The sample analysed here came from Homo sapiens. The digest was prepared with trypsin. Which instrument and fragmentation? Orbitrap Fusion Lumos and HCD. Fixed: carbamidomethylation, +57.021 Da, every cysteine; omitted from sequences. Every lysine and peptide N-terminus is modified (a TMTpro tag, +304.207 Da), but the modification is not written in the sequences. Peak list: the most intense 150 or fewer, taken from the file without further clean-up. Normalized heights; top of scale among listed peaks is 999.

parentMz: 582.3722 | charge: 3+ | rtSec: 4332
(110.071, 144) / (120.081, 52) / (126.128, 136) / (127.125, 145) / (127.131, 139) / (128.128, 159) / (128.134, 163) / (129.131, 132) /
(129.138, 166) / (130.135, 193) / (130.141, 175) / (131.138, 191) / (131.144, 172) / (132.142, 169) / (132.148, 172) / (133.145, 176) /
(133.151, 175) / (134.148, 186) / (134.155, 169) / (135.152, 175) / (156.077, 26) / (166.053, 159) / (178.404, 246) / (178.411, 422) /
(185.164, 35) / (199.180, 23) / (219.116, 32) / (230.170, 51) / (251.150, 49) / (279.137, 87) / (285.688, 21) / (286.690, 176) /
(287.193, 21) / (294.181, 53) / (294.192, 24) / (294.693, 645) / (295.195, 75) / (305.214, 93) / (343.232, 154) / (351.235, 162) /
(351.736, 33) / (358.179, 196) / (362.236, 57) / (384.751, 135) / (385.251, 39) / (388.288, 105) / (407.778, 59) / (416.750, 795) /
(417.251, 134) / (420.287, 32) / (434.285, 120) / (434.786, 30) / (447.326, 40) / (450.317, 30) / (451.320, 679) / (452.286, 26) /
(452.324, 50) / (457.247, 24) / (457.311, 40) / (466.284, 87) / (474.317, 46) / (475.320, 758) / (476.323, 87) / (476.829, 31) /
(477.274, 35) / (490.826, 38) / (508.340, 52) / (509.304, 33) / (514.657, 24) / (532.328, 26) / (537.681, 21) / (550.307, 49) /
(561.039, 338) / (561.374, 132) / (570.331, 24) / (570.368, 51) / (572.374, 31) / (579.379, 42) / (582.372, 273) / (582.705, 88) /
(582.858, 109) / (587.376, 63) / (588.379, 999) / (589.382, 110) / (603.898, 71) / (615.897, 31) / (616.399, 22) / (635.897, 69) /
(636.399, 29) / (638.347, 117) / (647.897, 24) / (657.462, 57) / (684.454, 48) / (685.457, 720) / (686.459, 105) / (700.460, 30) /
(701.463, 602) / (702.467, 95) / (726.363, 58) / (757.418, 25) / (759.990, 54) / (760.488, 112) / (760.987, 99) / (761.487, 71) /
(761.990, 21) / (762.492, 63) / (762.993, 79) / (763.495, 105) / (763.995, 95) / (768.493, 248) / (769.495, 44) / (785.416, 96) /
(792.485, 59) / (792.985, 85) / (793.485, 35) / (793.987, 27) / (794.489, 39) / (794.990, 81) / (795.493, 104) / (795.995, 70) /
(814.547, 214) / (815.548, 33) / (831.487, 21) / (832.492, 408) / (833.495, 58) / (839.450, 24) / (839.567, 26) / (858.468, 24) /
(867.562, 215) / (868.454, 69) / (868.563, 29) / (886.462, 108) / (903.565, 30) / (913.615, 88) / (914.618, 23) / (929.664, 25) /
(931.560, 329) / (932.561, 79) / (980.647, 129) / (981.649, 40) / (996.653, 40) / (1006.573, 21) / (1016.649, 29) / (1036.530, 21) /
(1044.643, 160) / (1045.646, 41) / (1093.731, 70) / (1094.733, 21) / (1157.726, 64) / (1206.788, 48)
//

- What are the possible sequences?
  1. GLPLM[Oxidation]VIIHK: near certain, 99%

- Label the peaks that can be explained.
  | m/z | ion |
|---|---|
| 451.320 | y1 |
| 588.379 | y2 |
| 294.693 | y2 2+ |
| 701.463 | y3 |
| 351.235 | y3 2+ |
| 814.547 | y4 |
| 407.778 | y4 2+ |
| 913.615 | y5 |
| 457.311 | y5 2+ |
| 587.376 | y7 2+ |
| 635.897 | y8 2+ |
| 362.236 | b1 |
| 475.320 | b2 |
| 572.374 | b3 |
| 685.457 | b4 |
| 832.492 | b5 |
| 931.560 | b6 |
| 1044.643 | b7 |
| 1157.726 | b8 |
| 647.897 | b9 2+ |
| 570.368 | y2-H2O |
| 996.653 | y6-CH4SO |
| 1206.788 | y8-CH4SO |
| 603.898 | y8-CH4SO 2+ |
| 768.493 | b5-CH4SO |
| 867.562 | b6-CH4SO |
| 980.647 | b7-CH4SO |
| 1093.731 | b8-CH4SO |
| 447.326 | a2 |
| 657.462 | a4 |
| 903.565 | a6 |
| 1016.649 | a7 |
| 561.039 | prec-CH4SO 3+ |
| 582.372 | prec 3+ |
| 251.150 | internal IH |
| 358.179 | internal PLM[Oxidation] |
| 457.247 | internal PLM[Oxidation]V |
| 570.331 | internal PLM[Oxidation]VI |
| 110.071 | H immonium |
| 305.214 | intact tag |
| 126.128 | reporter ion |
| 127.125 | reporter ion |
| 127.131 | reporter ion |
| 128.128 | reporter ion |
| 128.134 | reporter ion |
| 129.131 | reporter ion |
| 129.138 | reporter ion |
| 130.135 | reporter ion |
| 130.141 | reporter ion |
| 131.138 | reporter ion |
| 131.144 | reporter ion |
| 132.142 | reporter ion |
| 132.148 | reporter ion |
| 133.145 | reporter ion |
| 133.151 | reporter ion |
| 134.148 | reporter ion |
| 134.155 | reporter ion |
| 135.152 | reporter ion |
| 295.195 | y2 2+ M+1 |
| 351.736 | y3 2+ M+1 |
| 452.324 | y1 M+1 |
| 476.323 | b2 M+1 |
| 561.374 | prec-CH4SO 3+ M+1 |
| 582.705 | prec 3+ M+1 |
| 589.382 | y2 M+1 |
| 636.399 | y8 2+ M+1 |
| 686.459 | b4 M+1 |
| 702.467 | y3 M+1 |
| 769.495 | b5-CH4SO M+1 |
| 815.548 | y4 M+1 |
| 833.495 | b5 M+1 |
| 868.563 | b6-CH4SO M+1 |
| 914.618 | y5 M+1 |
| 932.561 | b6 M+1 |
| 981.649 | b7-CH4SO M+1 |
| 1045.646 | b7 M+1 |
| 1094.733 | b8-CH4SO M+1 |

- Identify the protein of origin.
  Thioredoxin domain-containing protein 12 (TXNDC12, O95881), residues 54 to 63.

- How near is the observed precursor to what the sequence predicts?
  m/z calculated: 582.3716. Resulting error: +1.0 ppm.

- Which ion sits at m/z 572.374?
  That's b3 at m/z 572.374, in other words the first 3 residues (GLP), charge 1+.

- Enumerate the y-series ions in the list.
  y1, y2, y3, y4, y5, y7 and y8.